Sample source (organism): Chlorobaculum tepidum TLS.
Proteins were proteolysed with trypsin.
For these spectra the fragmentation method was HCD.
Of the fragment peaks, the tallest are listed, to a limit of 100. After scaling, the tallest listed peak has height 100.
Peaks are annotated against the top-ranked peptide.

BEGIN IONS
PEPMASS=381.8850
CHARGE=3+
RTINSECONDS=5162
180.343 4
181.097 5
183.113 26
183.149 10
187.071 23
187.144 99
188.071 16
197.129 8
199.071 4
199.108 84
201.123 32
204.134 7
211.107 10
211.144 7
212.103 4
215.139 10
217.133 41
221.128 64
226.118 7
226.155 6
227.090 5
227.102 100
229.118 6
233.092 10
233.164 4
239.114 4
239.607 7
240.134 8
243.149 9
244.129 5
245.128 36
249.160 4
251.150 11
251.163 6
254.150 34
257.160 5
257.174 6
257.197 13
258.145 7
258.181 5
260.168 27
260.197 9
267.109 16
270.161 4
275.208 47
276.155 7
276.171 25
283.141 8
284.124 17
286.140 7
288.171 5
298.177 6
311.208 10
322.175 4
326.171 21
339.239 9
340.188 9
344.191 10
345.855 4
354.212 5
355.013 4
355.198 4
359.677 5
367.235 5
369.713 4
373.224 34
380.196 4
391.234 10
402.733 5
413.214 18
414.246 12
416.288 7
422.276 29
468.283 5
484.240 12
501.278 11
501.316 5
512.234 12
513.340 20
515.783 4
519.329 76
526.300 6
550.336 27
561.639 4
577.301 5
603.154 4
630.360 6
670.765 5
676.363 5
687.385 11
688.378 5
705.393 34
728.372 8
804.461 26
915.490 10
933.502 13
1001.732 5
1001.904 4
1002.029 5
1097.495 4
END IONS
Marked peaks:
- 519.329: y4+
- 275.208: y2+
- 373.224: int. PFK
- 705.393: y6+
- 422.276: y3+
- 260.168: y4++
- 804.461: y7+
- 326.171: int. PEV
- 284.124: int. GEP
- 257.197: y2-H2O+
- 933.502: y8+
- 512.234: int. PEVGE
- 687.385: y6-H2O+
- 344.191: y6-H2O++
- 915.490: y8-H2O+
- 183.149: a2+
- 340.188: b3+
- 211.144: b2+
- 286.140: int. EVG
- 630.360: y5-H2O+
- 402.733: y7++
- 501.316: y4-H2O+
- 258.181: y2-NH3+
- 515.783: y9++
- 322.175: b3-H2O+
Peptide call: LPEVGEPFKK
Assignment confidence: 99%
PTMs: none | Mass error: -0.3 ppm | Intensity explained: 30% | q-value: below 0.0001 | Order taken from the database: G5-E6